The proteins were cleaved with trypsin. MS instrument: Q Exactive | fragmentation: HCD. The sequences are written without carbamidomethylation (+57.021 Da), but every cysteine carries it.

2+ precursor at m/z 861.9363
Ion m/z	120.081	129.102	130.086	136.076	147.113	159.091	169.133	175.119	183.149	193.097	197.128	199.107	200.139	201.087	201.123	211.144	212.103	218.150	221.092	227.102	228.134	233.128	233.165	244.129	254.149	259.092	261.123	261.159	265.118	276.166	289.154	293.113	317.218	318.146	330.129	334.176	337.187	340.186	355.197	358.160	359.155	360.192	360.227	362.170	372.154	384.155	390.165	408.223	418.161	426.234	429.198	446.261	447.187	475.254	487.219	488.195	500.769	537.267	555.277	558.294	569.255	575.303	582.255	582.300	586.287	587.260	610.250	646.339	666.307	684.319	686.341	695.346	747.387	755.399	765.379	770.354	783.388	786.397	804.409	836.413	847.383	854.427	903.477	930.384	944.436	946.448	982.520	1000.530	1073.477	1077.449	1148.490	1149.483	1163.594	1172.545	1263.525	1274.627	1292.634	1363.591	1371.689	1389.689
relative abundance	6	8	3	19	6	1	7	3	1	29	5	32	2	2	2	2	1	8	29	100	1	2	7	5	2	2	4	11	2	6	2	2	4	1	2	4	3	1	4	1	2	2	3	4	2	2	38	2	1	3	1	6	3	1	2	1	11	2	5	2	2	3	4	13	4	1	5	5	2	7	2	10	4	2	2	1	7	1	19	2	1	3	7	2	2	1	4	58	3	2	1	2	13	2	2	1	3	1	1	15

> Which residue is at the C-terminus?
K (lysine).

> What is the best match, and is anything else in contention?
GYIPEYPVGTAEEVAK [high]

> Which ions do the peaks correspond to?
147.113 -> y1 +K, 218.150 -> y2 +A, 317.218 -> y3 +V, 446.261 -> y4 +E, 575.303 -> y5 +E, 646.339 -> y6 +A, 747.387 -> y7 +T, 804.409 -> y8 +G, 903.477 -> y9 +V, 1000.530 -> y10 +P, 500.769 -> y10++, 1163.594 -> y11 +Y, 582.300 -> y11++, 1292.634 -> y12 +E, 1389.689 -> y13 +P, 695.346 -> y13++, 221.092 -> b2 +GY, 334.176 -> b3 +I, 129.102 -> y1-H2O, 130.086 -> y1-NH3, 200.139 -> y2-H2O, 201.123 -> y2-NH3, 786.397 -> y8-H2O, 982.520 -> y10-H2O, 1274.627 -> y12-H2O, 1371.689 -> y13-H2O, 686.341 -> y13-H2O++, 193.097 -> a2, 169.133 -> internal PV-CO, 183.149 -> internal IP-CO, 197.128 -> internal PV, 199.107 -> internal PE-CO, 201.087 -> internal AE, 211.144 -> internal IP, 227.102 -> internal PE, 233.128 -> internal YP-CO, 254.149 -> internal PVG, 259.092 -> internal EE, 261.123 -> internal YP, 265.118 -> internal EY-CO, 293.113 -> internal EY, 330.129 -> internal AEE, 340.186 -> internal IPE, 355.197 -> internal PVGT, 358.160 -> internal EEV, 359.155 -> internal GTAE, 360.192 -> internal YPV, 372.154 -> internal PEY-H2O, 390.165 -> internal PEY, 426.234 -> internal PVGTA, 429.198 -> internal AEEV, 487.219 -> internal PEYP, 555.277 -> internal PVGTAE, 586.287 -> internal PEYPV, 136.076 -> imm(Y)

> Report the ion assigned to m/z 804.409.
Peak m/z 804.409 -> y8: the last 8 residues (GTAEEVAK), charge 1+.

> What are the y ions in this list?
y1, y2, y3, y4, y5, y6, y7, y8, y9, y10, y11, y12 and y13.

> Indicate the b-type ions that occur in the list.
b2 and b3.

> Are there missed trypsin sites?
None.